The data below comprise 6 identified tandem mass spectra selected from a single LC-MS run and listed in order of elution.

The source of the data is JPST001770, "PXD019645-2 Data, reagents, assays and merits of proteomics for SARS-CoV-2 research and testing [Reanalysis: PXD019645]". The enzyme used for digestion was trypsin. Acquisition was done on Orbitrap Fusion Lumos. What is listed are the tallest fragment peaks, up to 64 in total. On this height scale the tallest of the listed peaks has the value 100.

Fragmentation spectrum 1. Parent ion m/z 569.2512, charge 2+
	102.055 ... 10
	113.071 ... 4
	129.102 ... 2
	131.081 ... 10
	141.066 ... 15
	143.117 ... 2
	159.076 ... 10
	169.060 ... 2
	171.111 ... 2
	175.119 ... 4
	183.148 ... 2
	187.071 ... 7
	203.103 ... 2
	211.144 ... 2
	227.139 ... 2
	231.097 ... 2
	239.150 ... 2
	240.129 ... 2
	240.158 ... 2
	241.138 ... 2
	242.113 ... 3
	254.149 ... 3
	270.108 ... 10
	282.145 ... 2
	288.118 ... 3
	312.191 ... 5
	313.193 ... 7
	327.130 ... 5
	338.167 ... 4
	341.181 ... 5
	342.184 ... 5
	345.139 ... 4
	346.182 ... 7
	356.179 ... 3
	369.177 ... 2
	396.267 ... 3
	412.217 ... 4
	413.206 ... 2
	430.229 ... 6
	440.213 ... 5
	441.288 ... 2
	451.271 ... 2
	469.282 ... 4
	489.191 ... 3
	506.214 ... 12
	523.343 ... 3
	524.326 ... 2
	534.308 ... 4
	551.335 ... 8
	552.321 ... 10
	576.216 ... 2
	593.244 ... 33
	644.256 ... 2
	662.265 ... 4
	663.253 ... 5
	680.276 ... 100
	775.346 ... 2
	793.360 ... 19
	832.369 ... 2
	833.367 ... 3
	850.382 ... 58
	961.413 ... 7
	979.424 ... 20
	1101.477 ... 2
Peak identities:
680.276 y6
850.382 y8
593.244 y5
979.424 y9
793.360 y7
141.066 b2-H2O
506.214 y4
159.076 b2
102.055 Imm-E
270.108 b3-H2O
131.081 a2
346.182 y3
187.071 internal EG
961.413 y9-H2O
327.130 b4-H2O
663.253 y6-NH3
440.213 b5-H2O
175.119 y1
345.139 b4
662.265 y6-H2O
288.118 b3
489.191 y4-NH3
832.369 y8-H2O
169.060 internal EG-H2O
231.097 internal TE
576.216 y5-NH3
143.117 internal GL-CO
775.346 y7-H2O
203.103 internal TE-CO
171.111 internal GL
Sequence: GTEGLSSC[+57.0215]GNR
Confidence: near certain
Alternative assignments: none found
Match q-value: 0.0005

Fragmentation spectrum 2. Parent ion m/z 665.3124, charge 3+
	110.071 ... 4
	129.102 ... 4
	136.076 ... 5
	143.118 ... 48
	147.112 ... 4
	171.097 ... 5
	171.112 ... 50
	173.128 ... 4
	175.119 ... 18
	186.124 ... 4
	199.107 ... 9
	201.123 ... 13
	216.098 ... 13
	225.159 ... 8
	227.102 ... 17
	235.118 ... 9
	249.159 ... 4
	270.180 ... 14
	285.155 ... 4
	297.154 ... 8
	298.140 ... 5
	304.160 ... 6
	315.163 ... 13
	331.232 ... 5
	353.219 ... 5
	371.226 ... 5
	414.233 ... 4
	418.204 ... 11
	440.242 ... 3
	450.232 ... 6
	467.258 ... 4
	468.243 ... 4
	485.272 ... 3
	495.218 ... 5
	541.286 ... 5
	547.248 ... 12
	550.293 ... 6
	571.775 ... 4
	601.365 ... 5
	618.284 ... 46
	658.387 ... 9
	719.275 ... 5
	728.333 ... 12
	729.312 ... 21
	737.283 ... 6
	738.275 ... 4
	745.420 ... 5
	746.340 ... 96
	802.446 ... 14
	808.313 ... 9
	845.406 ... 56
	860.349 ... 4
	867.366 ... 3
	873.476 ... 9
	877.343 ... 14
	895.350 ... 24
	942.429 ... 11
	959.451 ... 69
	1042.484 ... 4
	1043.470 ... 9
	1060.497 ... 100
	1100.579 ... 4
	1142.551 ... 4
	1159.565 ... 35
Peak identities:
895.350 b10
877.343 b10-H2O
802.446 y10
808.313 b9
658.387 y8
235.118 b2
873.476 y11
737.283 b8
550.293 y13++
331.232 y3
745.420 y9
541.286 y13-H2O++
719.275 b8-H2O
601.365 y7
110.071 Imm-H
129.102 y1-H2O
147.112 y1
Sequence: HPGGGESDASPEAGSGGGGVALK
Confidence: very likely
Alternative assignments: none found
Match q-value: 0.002

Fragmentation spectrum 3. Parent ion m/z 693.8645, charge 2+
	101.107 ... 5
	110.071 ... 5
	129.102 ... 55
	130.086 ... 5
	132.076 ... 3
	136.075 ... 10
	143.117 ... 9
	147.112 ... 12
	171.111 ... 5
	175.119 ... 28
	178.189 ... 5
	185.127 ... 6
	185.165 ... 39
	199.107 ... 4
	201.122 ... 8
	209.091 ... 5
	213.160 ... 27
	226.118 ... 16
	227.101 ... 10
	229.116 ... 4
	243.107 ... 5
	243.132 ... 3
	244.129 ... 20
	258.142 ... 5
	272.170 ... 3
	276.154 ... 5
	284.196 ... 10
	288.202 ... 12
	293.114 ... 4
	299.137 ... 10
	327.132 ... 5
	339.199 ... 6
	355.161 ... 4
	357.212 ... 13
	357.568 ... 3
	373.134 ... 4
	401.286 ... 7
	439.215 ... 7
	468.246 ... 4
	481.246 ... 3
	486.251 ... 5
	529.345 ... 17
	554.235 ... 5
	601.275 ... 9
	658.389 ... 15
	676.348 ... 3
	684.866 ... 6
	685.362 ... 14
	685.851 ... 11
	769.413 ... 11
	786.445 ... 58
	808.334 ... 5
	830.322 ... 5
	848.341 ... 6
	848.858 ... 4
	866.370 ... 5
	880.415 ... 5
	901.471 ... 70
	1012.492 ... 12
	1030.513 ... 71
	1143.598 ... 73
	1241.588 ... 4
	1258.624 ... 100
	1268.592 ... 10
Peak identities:
1258.624 y10
1143.598 y9
1030.513 y8
901.471 y7
786.445 y6
175.119 y1
244.129 b2
529.345 y4
226.118 b2-H2O
658.389 y5
357.212 b3
288.202 y2
769.413 y6-NH3
227.101 b2-NH3
601.275 b5
201.122 internal DL-CO
401.286 y3
339.199 b3-H2O
101.107 a1
486.251 b4
1241.588 y10-NH3
373.134 internal EDQ
468.246 b4-H2O
229.116 internal DL
243.132 internal LE
Sequence: KDLEDQEQLLR
Confidence: near certain
Alternative assignments: none found
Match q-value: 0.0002

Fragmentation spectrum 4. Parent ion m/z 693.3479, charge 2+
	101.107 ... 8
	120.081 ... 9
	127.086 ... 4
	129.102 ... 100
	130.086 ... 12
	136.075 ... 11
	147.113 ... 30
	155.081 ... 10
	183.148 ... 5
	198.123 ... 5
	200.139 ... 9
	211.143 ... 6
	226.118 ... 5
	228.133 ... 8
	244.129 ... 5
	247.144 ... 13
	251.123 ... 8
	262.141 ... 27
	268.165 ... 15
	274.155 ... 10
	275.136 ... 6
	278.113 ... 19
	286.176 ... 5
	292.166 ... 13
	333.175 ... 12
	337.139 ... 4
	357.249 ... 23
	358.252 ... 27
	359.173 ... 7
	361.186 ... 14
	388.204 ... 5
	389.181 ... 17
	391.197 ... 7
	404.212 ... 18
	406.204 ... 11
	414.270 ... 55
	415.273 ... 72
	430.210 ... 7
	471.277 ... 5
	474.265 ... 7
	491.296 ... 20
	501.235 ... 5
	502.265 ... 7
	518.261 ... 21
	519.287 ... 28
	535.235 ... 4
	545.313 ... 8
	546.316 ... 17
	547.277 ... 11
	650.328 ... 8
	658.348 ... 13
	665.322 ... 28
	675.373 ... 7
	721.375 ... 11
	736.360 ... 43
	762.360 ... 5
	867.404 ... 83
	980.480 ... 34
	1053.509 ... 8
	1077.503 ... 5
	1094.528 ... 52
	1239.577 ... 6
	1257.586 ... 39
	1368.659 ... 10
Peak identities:
129.102 y1-H2O
867.404 y8
1094.528 y10
736.360 y7
1257.586 y11
980.480 y9
147.113 y1
665.322 y6
519.287 b4
262.141 y2
518.261 y5
491.296 a4
278.113 internal YN
404.212 y4
389.181 b3-NH3
361.186 b6++
292.166 b2
130.086 y1-NH3
333.175 y3
136.075 Imm-Y
721.375 b6
406.204 b3
274.155 b2-H2O
120.081 Imm-F
200.139 internal NI-CO
228.133 internal NI
101.107 a1
1053.509 b9
650.328 b5
391.197 internal YNI
430.210 internal NIMA
502.265 b4-NH3
359.173 internal NIM
1239.577 b11
275.136 b2-NH3
388.204 b3-H2O
501.235 y5-NH3
244.129 y2-H2O
1077.503 y10-NH3
Sequence: KYNIMAFNAADK
Confidence: near certain
Alternative assignments: none found
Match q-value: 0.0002

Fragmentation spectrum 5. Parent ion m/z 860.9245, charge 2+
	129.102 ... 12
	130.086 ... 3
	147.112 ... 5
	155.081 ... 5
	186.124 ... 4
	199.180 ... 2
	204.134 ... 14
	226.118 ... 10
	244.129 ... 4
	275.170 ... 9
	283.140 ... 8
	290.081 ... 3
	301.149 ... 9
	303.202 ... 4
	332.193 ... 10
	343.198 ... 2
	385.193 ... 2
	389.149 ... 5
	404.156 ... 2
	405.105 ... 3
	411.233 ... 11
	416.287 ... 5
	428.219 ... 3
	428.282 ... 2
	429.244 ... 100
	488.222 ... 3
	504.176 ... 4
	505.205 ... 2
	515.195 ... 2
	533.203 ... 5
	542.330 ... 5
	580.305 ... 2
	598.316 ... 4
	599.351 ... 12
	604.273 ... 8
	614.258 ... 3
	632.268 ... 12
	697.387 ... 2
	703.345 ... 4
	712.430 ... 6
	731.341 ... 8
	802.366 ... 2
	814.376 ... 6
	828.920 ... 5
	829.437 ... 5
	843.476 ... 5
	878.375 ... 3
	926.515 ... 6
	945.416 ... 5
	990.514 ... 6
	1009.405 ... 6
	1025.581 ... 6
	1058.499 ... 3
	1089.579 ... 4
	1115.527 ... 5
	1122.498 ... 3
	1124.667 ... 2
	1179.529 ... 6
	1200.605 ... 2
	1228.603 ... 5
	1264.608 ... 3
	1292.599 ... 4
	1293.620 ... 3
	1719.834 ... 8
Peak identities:
429.244 y5
204.134 y2
599.351 y7
632.268 b5
129.102 y1-H2O
332.193 y4
226.118 b2-H2O
275.170 y3
604.273 a5
283.140 internal PGAG
731.341 b6
1009.405 b8
1179.529 b10
990.514 y10
814.376 b7-CH4SO
712.430 y8
926.515 y10-CH4SO
1025.581 y11-CH4SO
828.920 precursor-CH4SO++
1228.603 b11-CH4SO
1115.527 b10-CH4SO
155.081 internal PG
147.112 y1
542.330 y6
945.416 b8-CH4SO
843.476 y9
533.203 b4
389.149 internal C[+57.0215]EV
703.345 a6
1292.599 b11
1089.579 y11
244.129 b2
504.176 internal DC[+57.0215]EV
186.124 y2-H2O
290.081 internal C[+57.0215]E
878.375 b7
130.086 y1-NH3
1058.499 b9-CH4SO
614.258 b5-H2O
405.105 internal DC[+57.0215]E
1122.498 b9
1264.608 a11
404.156 b3
515.195 b4-H2O
505.205 b8++
Sequence: KDC[+57.0215]EVVM[+15.9949]MIGLPGAGK
Confidence: near certain
Alternative assignments: none found
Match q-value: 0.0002

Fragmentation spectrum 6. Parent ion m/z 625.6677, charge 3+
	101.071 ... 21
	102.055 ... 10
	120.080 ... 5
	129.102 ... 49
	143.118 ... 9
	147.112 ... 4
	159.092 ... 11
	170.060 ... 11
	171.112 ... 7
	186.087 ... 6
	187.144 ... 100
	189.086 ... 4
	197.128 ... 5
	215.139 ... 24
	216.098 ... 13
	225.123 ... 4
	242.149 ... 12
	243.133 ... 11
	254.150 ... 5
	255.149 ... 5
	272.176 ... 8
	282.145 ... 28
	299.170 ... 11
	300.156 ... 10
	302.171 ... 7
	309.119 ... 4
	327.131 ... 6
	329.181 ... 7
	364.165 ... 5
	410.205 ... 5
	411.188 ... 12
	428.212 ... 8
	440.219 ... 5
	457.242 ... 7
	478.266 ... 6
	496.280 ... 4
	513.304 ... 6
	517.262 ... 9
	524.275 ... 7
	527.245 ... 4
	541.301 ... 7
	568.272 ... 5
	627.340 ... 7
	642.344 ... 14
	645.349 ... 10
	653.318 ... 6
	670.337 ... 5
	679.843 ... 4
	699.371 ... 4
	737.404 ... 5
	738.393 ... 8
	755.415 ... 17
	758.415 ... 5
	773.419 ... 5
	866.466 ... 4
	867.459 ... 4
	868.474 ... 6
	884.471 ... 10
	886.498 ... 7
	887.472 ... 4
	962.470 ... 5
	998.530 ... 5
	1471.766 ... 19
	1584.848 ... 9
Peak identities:
187.144 a2
129.102 y1-H2O
215.139 b2
101.071 Imm-Q
102.055 Imm-E
329.181 internal LQS
457.242 b4
478.266 y4
197.128 b2-H2O
440.219 b4-NH3
147.112 y1
887.472 y15++
699.371 b6
Sequence: TLQNLEIELQSQLSMK
Confidence: very likely
Alternative assignments: none found
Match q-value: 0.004